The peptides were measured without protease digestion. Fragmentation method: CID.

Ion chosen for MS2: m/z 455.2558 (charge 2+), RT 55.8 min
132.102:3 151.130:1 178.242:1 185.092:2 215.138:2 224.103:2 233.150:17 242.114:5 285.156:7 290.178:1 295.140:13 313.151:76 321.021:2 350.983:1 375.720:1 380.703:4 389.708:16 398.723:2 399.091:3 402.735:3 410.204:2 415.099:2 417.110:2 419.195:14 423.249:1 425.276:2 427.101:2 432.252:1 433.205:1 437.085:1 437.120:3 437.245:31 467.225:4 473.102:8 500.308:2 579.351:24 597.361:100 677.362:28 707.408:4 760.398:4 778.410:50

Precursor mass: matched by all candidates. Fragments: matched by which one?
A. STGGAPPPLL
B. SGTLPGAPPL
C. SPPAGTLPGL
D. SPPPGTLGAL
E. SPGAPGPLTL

The answer is SPGAPGPLTL, option E. Matched b and y ion counts: 2 for A, 2 for B, 5 for C, 3 for D and 11 for E.

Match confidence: very strong
Fragment matches: 132.102 is y1 | 185.092 is b2 | 215.138 is y2-H2O | 224.103 is b3-H2O | 233.150 is y2 | 242.114 is b3 | 285.156 is a4 | 295.140 is b4-H2O | 313.151 is b4 | 410.204 is b5 | 425.276 is y4-H2O | 467.225 is b6 | 500.308 is y5 | 579.351 is y6-H2O | 597.361 is y6 | 677.362 is b8 | 707.408 is y8-H2O | 760.398 is b9-H2O | 778.410 is b9